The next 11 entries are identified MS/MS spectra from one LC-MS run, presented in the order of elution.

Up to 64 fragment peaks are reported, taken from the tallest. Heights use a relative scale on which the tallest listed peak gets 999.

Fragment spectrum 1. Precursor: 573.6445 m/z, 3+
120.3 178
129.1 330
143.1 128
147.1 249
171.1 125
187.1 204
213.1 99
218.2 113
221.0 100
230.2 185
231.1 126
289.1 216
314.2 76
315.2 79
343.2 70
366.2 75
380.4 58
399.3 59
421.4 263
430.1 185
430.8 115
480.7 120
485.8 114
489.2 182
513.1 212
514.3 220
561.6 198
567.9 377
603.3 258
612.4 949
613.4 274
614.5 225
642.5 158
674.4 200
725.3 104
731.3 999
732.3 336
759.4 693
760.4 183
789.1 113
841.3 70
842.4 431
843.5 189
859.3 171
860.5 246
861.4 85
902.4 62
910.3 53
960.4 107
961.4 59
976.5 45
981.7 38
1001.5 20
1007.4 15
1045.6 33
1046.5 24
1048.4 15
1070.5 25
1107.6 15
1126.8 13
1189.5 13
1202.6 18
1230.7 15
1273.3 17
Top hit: LHHELETVEEKRAK
Confidence: 0.99
From protein: Microtubule cross-linking factor 1 (Mtcl1, Q3UHU5)
Residues: 427-440
Species: Mus musculus
Order not shown by the fragments: L1-E4, L5-E6, V8-R12
Fragment annotation: a6 (731.3); b5-H2O (612.4); b6 (759.4); b7-H2O or y7-NH3 (842.4); parent-H2O+++ (567.9); y1-H2O (129.1); b5-H2O isotope (613.4); y1 (147.1); b7 (860.5); a4 (489.2); y7 (859.3); y8++ or b8++ (480.7); y2 (218.2); y8 (960.4); b7 isotope (861.4); y8 isotope (961.4); b6++ (380.4); b9-H2O (1070.5); y10 (1202.6)

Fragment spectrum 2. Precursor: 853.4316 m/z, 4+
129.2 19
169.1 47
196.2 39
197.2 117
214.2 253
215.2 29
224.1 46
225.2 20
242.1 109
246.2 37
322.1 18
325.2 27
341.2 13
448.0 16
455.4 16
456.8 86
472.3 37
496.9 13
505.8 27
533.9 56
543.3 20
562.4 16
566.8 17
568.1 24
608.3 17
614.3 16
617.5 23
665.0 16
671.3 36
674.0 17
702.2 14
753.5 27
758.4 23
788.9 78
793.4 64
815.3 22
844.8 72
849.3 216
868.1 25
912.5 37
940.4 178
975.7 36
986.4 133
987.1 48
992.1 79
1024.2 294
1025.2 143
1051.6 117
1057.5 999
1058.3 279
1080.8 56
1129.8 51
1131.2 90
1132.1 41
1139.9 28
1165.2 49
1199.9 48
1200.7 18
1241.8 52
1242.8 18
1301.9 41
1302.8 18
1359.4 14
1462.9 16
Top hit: QLPVQQDGFHTLPYQRGPAGPGPGPGSGAAPEAR
Confidence: 0.99
From protein: Disks large-associated protein 3 (Dlgap3, Q6PFD5)
Residues: 129-162
Species: Mus musculus
Order not shown by the fragments: Q1-L2, P3-V4, Q5-D7, G8-F9, Y14-G22, P23-G24, G28-A30, P31-E32, A33-R34
Fragment annotation: y32+++ (1057.5); y22++ (1024.2); a2 (214.2); y32-H2O+++ or y32-NH3+++ (1051.6); b2 (242.1); y24++ (1131.2); y10++ (456.8); y30+++ (992.1); y23++ (1080.8); y12++ (533.9); y25++ (1199.9); b2-H2O (224.1); y27++ (1301.9); y4 (472.3); y2 (246.2); y10 (912.5); y7 (671.3); y21++ (975.7); y8 (758.4); y9 (815.3)

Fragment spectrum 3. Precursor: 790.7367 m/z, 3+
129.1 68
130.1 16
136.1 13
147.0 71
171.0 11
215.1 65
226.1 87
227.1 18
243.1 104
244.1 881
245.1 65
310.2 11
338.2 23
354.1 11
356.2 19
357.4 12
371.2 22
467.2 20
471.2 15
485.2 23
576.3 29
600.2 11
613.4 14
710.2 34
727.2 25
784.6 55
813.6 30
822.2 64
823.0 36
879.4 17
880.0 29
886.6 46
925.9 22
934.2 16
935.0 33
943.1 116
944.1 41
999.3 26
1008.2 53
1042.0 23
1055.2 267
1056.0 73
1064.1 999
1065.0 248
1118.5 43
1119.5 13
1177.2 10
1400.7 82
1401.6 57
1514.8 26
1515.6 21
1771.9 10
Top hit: ELLEQNPGKFEELERAAGDPK
Confidence: 0.90
From protein: TBC1 domain family member 10B (Tbc1d10b, Q8BHL3)
Residues: 364-384
Species: Mus musculus
Order not shown by the fragments: E1-L2, P7-D19
Fragment annotation: b19++ (1064.1); y2 (244.1); b19-H2O++ (1055.2); b2 (243.1); y2-H2O (226.1); y1 (147.0); y1-H2O (129.1); a2 (215.1); y15++ (822.2); y18++ (1008.2); y15-H2O++ (813.6); b6 (727.2); b4 (485.2); b3-H2O (338.2); b4-H2O (467.2); b3 (356.2); b5 (613.4)

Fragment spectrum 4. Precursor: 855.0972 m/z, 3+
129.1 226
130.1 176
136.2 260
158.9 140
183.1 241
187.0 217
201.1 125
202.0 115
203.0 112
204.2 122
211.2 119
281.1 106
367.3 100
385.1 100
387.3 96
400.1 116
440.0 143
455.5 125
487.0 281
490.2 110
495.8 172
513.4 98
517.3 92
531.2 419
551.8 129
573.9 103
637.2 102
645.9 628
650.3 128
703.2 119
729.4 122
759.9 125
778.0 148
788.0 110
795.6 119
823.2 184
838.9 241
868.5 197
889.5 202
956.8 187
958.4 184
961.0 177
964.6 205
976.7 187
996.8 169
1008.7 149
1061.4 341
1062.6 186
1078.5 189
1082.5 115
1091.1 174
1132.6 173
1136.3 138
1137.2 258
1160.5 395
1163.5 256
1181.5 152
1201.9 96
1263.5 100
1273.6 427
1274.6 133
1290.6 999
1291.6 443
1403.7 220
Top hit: SERDVSTSQAVLPDDFPRYPVGK
Confidence: 0.90
From protein: Insulin-like growth factor 2 (Igf2, P09535)
Residues: 90-112
Species: Mus musculus
Order not shown by the fragments: S1-A10, P13-D14, D15-Y19, P20-V21, G22-K23
Fragment annotation: y11 (1290.6); y11++ (645.9); y11 isotope (1291.6); b12 (1273.6); b10++ (531.2); b11 (1160.5); b10 (1061.4); Y immonium (136.2); y12 (1403.7); y2-NH3 or b3++ (187.0); y9 (1078.5); b10 isotope (1062.6); b12 isotope (1274.6); y2 (204.2); y4 (400.1); b19++ (1082.5)

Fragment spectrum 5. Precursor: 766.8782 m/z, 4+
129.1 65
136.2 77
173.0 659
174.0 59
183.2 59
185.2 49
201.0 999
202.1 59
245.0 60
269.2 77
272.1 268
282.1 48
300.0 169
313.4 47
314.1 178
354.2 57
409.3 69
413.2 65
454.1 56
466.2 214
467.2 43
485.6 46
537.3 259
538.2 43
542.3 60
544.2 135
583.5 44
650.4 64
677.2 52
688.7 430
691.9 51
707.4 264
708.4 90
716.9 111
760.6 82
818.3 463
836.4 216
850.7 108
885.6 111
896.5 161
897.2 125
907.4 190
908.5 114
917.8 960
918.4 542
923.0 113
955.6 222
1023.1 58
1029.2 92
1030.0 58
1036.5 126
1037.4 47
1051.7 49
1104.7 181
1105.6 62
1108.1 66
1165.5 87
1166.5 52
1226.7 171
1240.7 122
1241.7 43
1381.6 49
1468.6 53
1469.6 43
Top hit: SLLPSDPM(ox)PSKNISLSSEEEAEGLAGHPR
Confidence: 0.99
From protein: Rab-like protein 6 (Rabl6, Q5U3K5)
Residues: 467-495
Species: Mus musculus
Order not shown by the fragments: S1-L2, P4-D6, P7-M8, P9-L15, S17-E18, P28-R29
Fragment annotation: b2 (201.0); y26+++ (917.8); a2 (173.0); y23+++ (818.3); y2 (272.1); y7 (707.4); y5 (537.3); y27+++ (955.6); y8 (836.4); y4 (466.2); y9 (907.4); y21++ (1104.7); b3 (314.1); y23++ (1226.7); y10 (1036.5); y9 isotope (908.5); y25+++ or b17++ (885.6); y24-H2O+++ or y24-NH3+++ (850.7); y7 isotope (708.4); y11 (1165.5); y5++ (269.2); y3 (409.3); y6 (650.4); y7++ (354.2); y14 (1468.6); y11 isotope (1166.5); y13 (1381.6); y10 isotope (1037.4); y14 isotope (1469.6); y5 isotope (538.2); y4 isotope (467.2)

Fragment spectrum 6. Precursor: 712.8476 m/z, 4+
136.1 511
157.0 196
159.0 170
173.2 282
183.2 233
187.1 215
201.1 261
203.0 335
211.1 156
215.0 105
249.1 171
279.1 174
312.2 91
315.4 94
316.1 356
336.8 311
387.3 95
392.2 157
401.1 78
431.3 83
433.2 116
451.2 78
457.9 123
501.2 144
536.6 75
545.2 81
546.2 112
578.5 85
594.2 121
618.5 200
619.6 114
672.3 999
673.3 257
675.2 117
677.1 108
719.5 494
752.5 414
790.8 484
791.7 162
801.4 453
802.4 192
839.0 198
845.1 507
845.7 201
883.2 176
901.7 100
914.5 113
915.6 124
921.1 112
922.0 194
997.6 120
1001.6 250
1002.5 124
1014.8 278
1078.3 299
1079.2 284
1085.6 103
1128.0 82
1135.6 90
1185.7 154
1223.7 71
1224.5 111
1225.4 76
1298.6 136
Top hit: SDIYDVGAGQHLELDYASLEPSRQGK
Confidence: 0.99
From protein: Intermembrane lipid transfer protein VPS13C (Vps13c, Q8BX70)
Residues: 2446-2471
Species: Mus musculus
Order not shown by the fragments: S1-D2, G7-A8, G9-Q10, H11-D15, P21-G25
Fragment annotation: y6 (672.3); Y immonium (136.1); y23+++ (845.1); y20+++ (719.5); y22+++ (790.8); y7 (801.4); y21+++ (752.5); b3 (316.1); b2 (203.0); y6++ (336.8); y18++ (1014.8); y6 isotope (673.3); y9 (1001.6); y2-NH3 (187.1); y11++ (618.5); y16++ (922.0); y7 isotope (802.4); y22++ (1185.7); y9++ (501.2); y9 isotope (1002.5); y8++ (457.9); b5 (594.2); b6-H2O (675.2); y8 (914.5); b25+++ (901.7); y21++ (1128.0); a4 (451.2); y7++ (401.1); y10++ (536.6)

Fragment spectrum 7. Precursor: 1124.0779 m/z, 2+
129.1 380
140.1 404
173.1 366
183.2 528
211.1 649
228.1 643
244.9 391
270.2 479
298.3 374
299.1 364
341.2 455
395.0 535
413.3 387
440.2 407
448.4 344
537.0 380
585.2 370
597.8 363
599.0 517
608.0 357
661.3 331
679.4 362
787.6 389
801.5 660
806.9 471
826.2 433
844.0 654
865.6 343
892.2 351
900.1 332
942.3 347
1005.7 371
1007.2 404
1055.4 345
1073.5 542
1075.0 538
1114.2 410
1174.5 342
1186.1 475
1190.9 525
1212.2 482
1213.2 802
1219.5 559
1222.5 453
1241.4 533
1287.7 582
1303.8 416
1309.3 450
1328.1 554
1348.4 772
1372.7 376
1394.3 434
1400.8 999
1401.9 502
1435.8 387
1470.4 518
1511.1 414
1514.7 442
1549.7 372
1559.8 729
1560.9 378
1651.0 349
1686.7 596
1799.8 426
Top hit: LNETTETQRTLLNGDLQTSI
Confidence: 0.90
From protein: Somatostatin receptor type 2 (Sstr2, P30875)
Residues: 350-369
Species: Mus musculus
Order not shown by the fragments: L1-N2, E3-E6, T7-L11, G14-I20
Fragment annotation: b12 (1400.8); y14 (1559.8); b2-NH3 (211.1); b2 (228.1); b11 (1287.7); y10 or b9 (1073.5); b12 isotope (1401.9); b13 (1514.7); b4-H2O (440.2); y14 isotope (1560.9); y11 or b10 (1174.5)

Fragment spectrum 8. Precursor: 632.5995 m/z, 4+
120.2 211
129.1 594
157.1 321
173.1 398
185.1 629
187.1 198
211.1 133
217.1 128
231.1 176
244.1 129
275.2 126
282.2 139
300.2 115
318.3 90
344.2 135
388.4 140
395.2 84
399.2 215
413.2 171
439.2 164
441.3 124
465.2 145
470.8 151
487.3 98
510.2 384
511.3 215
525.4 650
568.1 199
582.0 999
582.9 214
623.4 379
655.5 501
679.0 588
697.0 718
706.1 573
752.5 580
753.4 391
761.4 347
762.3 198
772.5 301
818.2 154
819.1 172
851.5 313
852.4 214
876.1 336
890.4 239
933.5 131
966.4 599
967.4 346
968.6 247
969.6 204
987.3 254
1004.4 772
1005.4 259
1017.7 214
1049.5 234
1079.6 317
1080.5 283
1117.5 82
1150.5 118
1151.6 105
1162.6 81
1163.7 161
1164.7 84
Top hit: KTPARTIPLALFTINEEDELQK
Confidence: 0.90
From protein: Microtubule-associated protein 7 (Map7, A0A1L1SUN4)
Residues: 15-36
Species: Mus musculus
Order not shown by the fragments: K1-A10, F12-T13, E17-E19, Q21-K22
Fragment annotation: b11++ (582.0); y8 (1004.4); b13-H2O++ (697.0); b10++ (525.4); y1-H2O (129.1); b13++ (706.1); b12++ or b6 (655.5); y6 (761.4); y8 isotope (1005.4); y8-NH3 or y17++ (987.3); y7 (890.4); b10 (1049.5); F immonium (120.2); y6 isotope (762.3); y3 (388.4); y2 (275.2); y9 (1117.5); b11 (1162.6)

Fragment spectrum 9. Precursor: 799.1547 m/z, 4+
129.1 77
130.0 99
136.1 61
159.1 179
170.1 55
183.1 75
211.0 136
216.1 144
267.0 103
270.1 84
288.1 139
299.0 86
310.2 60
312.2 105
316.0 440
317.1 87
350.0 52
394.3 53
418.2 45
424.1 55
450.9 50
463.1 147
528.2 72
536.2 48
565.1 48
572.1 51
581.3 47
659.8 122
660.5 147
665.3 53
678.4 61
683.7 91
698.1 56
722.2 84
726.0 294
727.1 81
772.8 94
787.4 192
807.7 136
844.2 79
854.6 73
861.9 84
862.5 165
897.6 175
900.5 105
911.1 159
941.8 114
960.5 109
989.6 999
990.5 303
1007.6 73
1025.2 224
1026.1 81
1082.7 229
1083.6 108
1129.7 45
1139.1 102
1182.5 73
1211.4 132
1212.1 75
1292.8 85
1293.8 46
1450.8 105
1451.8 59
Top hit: WEFFYGSLDAPSSGAKPPEQVLPSRGVGSK
Confidence: 0.90
From protein: PH and SEC7 domain-containing protein 1 (Psd, Q5DTT2)
Residues: 240-269
Species: Mus musculus
Order not shown by the fragments: W1-E2, S7-L8, P11-S12, S13-G14, A15-K16, P17-V21, P23-K30
Fragment annotation: y20++ (989.6); b2 (316.0); y14++ (726.0); y22++ (1082.7); y21++ or b19-H2O++ (1025.2); y8 (787.4); W immonium (159.1); y18++ (897.6); b3 (463.1); y2-H2O (216.1); a2 (288.1); y25++ (1211.4); b18-H2O++ or y28+++ (960.5); y9 (900.5); y14 (1450.8); y1-NH3 (130.0); b14++ (772.8); y21+++ (683.7); y26++ (1292.8); y22+++ (722.2); y1-H2O (129.1); y24++ (1182.5); Y immonium (136.1); y14 isotope (1451.8); y8++ (394.3); y9++ (450.9)

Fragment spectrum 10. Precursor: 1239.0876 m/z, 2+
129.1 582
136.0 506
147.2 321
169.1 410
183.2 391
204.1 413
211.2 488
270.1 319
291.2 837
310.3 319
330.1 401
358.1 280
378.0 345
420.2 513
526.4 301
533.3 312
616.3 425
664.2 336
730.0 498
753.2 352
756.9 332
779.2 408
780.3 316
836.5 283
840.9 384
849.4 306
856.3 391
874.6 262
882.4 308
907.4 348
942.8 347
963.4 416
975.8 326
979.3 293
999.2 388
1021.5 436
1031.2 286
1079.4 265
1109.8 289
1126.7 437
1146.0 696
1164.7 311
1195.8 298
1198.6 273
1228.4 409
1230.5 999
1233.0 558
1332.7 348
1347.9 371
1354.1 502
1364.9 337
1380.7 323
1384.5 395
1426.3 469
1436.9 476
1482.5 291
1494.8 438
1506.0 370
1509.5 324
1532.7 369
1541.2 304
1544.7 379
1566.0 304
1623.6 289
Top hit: (pyro)-QLEITGRTTTNEELEDMLESGK
Confidence: 0.99
From protein: Syntaxin-1B (Stx1b, P61264)
Residues: 151-172
Species: Mus musculus
Order not shown by the fragments: Q1-T8, T10-N11, L14-E15
Fragment annotation: y3 (291.2); y1-H2O (129.1); y4 (420.2); y13 (1494.8); y9 (1021.5); y2 (204.1); y7 (779.2); y6 (664.2); y1 (147.2); y5 (533.3); b8 (882.4); b11 (1198.6)

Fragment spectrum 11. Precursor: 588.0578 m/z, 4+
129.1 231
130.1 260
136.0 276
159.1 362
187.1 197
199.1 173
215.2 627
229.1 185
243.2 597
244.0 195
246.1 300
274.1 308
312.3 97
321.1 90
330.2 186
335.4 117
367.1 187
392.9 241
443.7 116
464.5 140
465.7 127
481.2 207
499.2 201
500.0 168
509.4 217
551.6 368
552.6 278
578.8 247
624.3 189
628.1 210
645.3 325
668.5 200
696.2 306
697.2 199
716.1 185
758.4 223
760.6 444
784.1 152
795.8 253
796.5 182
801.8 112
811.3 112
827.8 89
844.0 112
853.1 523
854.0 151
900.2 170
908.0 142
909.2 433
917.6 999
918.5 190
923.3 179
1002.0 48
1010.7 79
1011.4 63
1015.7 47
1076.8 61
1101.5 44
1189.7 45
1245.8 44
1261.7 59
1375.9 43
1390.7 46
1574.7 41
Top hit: IESWENAEDFLEKLALRTGK
Confidence: 0.99
From protein: Nucleolar GTP-binding protein 2 (Gnl2, Q99LH1)
Residues: 412-431
Species: Mus musculus
Order not shown by the fragments: I1-E2, E5-N6, D9-L11, L14-T18, G19-K20
Fragment annotation: y16++ (917.6); a2 (215.2); b2 (243.2); y15++ or b14++ (853.1); y13++ (760.6); W immonium (159.1); y6 or b5 (645.3); y12++ (696.2); y1-NH3 (130.1); y14++ (795.8); y1-H2O (129.1); y7 (758.4); y2-NH3 (187.1); b3 (330.2); b18+++ (716.1); y12+++ (464.5); y8++ (443.7); b14-H2O++ or y15-H2O++ (844.0); y17++ (1010.7); y9 (1015.7); y12 (1390.7); b13-NH3 (1574.7)

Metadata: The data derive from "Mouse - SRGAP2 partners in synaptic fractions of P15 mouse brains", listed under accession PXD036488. Origin (species): Mus musculus. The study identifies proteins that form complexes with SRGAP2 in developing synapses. Sample conditions: strain: Swiss; material: brain synaptic membrane fraction; time: postnatal day 15; extract: co-immunoprecipitation, on-bead tryptic digest. Protein digestion was performed with trypsin. MS2 spectra: HCD, acquired on Orbitrap Fusion. Fragment masses are of low resolution, good to about 0.5 m/z.